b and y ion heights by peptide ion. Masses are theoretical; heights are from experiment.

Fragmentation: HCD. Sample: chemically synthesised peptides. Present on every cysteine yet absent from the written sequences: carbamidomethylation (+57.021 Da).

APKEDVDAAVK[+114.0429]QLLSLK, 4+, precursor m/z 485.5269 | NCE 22
(147.1128) 12 y1, (169.0972) 4 b2,
(230.6601) 3 y4++, (260.1969) 6 y2,
(271.1345) 14 b5++, (287.2021) 4 y5++,
(297.1921) 2 b3, (320.6687) 30 b6++,
(347.2289) 53 y3, (348.2255) 8 y8+++,
(351.2314) 3 y6++, (371.9045) 4 y9+++,
(378.1821) 82 b7++, (395.5836) 10 y10+++,
(413.5507) 14 b11+++, (413.7007) 41 b8++,
(433.9259) 16 y11+++, (449.2193) 26 b9++,
(456.2369) 15 b12+++, (460.3130) 62 y4,
(466.9487) 4 y12+++, (472.3004) 44 y7++,
(493.9316) 9 b13+++, (498.7535) 12 b10++,
(521.8346) 72 y8++, (531.6263) 3 b14+++,
(541.2617) 45 b5, (557.3531) 88 y9++,
(560.6370) 1 b15+++, (573.3970) 41 y5,
(591.0035) 15 y15+++, (592.8717) 81 y10++,
(619.8224) 8 b11++, (623.3544) 67 y16+++,
(640.3301) 29 b6, (650.3852) 100 y11++,
(683.8517) 24 b12++, (699.9194) 2 y12++,
(701.4556) 22 y6, (740.3937) 16 b13++,
(755.3570) 19 b7, (821.9542) 2 y14++,
(826.3941) 11 b8, (840.4518) 3 b15++,
(897.4312) 9 b9, (943.5935) 9 y7,
(996.4996) 3 b10, (1042.6619) 2 y8

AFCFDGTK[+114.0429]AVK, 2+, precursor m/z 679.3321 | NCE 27
(147.1128) 17 y1, (219.1128) 19 b2,
(246.1812) 7 y2, (317.2183) 10 y3,
(379.1435) 42 b3, (526.2119) 2 b4,
(559.3562) 9 y4, (570.2793) 85 y9++,
(641.2388) 4 b5, (643.8135) 18 y10++,
(660.4039) 7 y5, (717.4254) 41 y6,
(832.4523) 76 y7, (979.5207) 100 y8,
(1041.4458) 4 b8, (1139.5514) 70 y9,
(1211.5514) 5 b10

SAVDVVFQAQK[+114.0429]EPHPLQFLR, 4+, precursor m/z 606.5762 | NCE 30
(159.0764) 55 b2, (175.1190) 13 y1,
(258.1448) 11 b3, (288.2030) 7 y2,
(373.1718) 18 b4, (387.2371) 4 y6++,
(455.7665) 5 y7++, (472.2402) 13 b5,
(504.2929) 22 y8++, (568.8142) 5 y9++,
(569.3093) 13 y13+++, (571.3086) 7 b6,
(618.3321) 23 y14+++, (651.3549) 12 y15+++,
(684.3777) 9 y16+++, (689.8831) 34 y10++,
(718.3770) 5 b7, (722.7200) 17 y17+++,
(753.9124) 27 y11++, (773.4669) 49 y6,
(789.4310) 100 y12++, (846.4356) 8 b8,
(853.4603) 34 y13++, (926.9945) 85 y14++,
(976.5287) 23 y15++, (1007.5785) 38 y8,
(1026.0629) 6 y16++, (1136.6211) 9 y9

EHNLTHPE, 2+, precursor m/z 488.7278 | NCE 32
(245.1132) 100 y2, (267.1088) 26 b2,
(366.6748) 3 b6++, (381.1517) 10 b3,
(382.1721) 11 y3, (415.2012) 3 b7++,
(424.2065) 17 y7++, (483.2198) 7 y4,
(494.2358) 4 b4, (595.2834) 3 b5,
(596.3038) 9 y5, (710.3468) 22 y6,
(732.3423) 6 b6

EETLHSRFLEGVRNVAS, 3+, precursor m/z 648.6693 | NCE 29
(106.0499) 8 y1, (177.0870) 5 y2,
(259.0925) 14 b2, (360.1401) 12 b3,
(427.2118) 9 b7++, (500.7460) 5 b8++,
(546.2994) 3 y5, (557.2880) 9 b9++,
(610.2831) 3 b5, (621.8093) 8 b10++,
(624.3464) 9 y11++, (645.3679) 2 y6,
(650.3200) 2 b11++, (667.8624) 62 y12++,
(702.3893) 17 y7, (736.3918) 100 y13++,
(792.9339) 31 y14++, (831.4319) 16 y8,
(834.9263) 5 b14++, (843.4577) 66 y15++,
(853.4163) 1 b7, (884.4604) 7 b15++,
(907.9790) 6 y16++, (919.9790) 8 b16++,
(944.5160) 4 y9, (1091.5844) 2 y10

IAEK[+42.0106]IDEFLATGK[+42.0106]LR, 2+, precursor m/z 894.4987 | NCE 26
(175.1190) 7 y1, (185.1284) 8 b2,
(288.2030) 9 y2, (314.1711) 5 b3,
(458.3085) 4 y3, (484.2766) 50 b4,
(515.3300) 28 y4, (597.3607) 18 b5,
(616.3777) 37 y5, (687.4148) 57 y6,
(712.3876) 8 b6, (737.9169) 6 y12++,
(800.4988) 38 y7, (802.4381) 7 y13++,
(837.9567) 2 y14++, (841.4302) 8 b7,
(947.5673) 36 y8, (988.4986) 15 b8,
(1076.6099) 20 y9, (1101.5826) 8 b9,
(1172.6198) 5 b10, (1191.6368) 100 y10,
(1273.6675) 2 b11, (1304.7208) 53 y11,
(1474.8264) 8 y12, (1500.7944) 1 b13,
(1603.8690) 3 y13

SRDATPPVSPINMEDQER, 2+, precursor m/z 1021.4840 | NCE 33
(175.1190) 41 y1, (244.1404) 12 b2,
(304.1616) 4 y2, (359.1674) 37 b3,
(430.2045) 9 b4, (432.2201) 100 y3,
(531.2521) 41 b5, (547.2471) 19 y4,
(676.2897) 4 y5, (756.3616) 61 y13++,
(806.8854) 4 y14++, (807.3301) 4 y6,
(824.4261) 16 b8, (911.4581) 14 b9,
(921.3730) 5 y7, (1131.5099) 17 y9,
(1218.5419) 14 y10, (1235.6378) 5 b12,
(1414.6631) 14 y12, (1495.7209) 12 b14,
(1511.7158) 45 y13, (1610.7479) 51 b15,
(1612.7635) 3 y14, (1683.8007) 20 y15,
(1798.8276) 7 y16, (1867.8491) 9 b17

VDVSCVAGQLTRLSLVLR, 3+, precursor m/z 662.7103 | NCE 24
(175.1190) 5 y1, (215.1026) 26 b2,
(314.1711) 19 b3, (387.2714) 2 y3,
(401.2031) 9 b4, (428.7900) 2 y7++,
(479.3138) 8 y8++, (500.3555) 3 y4,
(535.8558) 4 y9++, (561.2337) 3 b5,
(587.3875) 5 y5, (599.8851) 2 y10++,
(628.3959) 35 y11++, (643.8297) 3 b12++,
(660.3021) 9 b6, (663.9144) 57 y12++,
(713.4487) 36 y13++, (731.3392) 7 b7,
(743.8878) 3 b14++, (793.4640) 45 y14++,
(836.9800) 100 y15++, (886.5142) 47 y16++,
(944.0276) 20 y17++

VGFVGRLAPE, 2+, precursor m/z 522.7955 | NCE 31
(148.0604) 5 y1, (157.0972) 8 b2,
(245.1132) 100 y2, (304.1656) 21 b3,
(316.1503) 4 y3, (371.2163) 3 y7++,
(403.2340) 2 b4, (444.7505) 4 y8++,
(585.3355) 2 y5, (616.3566) 4 b6,
(642.3569) 52 y6, (729.4406) 6 b7,
(741.4254) 37 y7, (800.4777) 66 b8,
(888.4938) 13 y8, (945.5153) 34 y9

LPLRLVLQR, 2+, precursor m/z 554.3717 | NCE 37
(175.1190) 100 y1, (211.1441) 28 b2,
(297.2103) 1 b5++, (303.1775) 11 y2,
(324.2282) 3 b3, (346.7445) 6 b6++,
(392.7612) 11 y6++, (403.2866) 1 b7++,
(416.2616) 19 y3, (449.3033) 6 y7++,
(467.3158) 2 b8++, (480.3293) 20 b4,
(497.8297) 40 y8++, (515.3300) 25 y4,
(593.4133) 8 b5, (628.4141) 54 y5,
(692.4818) 36 b6, (784.5152) 2 y6,
(805.5658) 29 b7, (897.5992) 2 y7,
(933.6244) 32 b8

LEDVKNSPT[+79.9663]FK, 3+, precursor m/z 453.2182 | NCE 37
(147.1128) 100 y1, (243.1339) 29 b2,
(294.1812) 39 y2, (358.1609) 24 b3,
(387.1651) 20 y6++

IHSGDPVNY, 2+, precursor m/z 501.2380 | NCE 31
(182.0812) 70 y1, (251.1503) 32 b2,
(255.6190) 2 b5++, (296.1241) 58 y2,
(304.1454) 20 b6++, (338.1823) 14 b3,
(353.6796) 4 b7++, (395.2037) 3 b4,
(410.7010) 3 b8++, (510.2307) 100 b5,
(607.2722) 63 y5, (706.3519) 63 b7,
(820.3948) 23 b8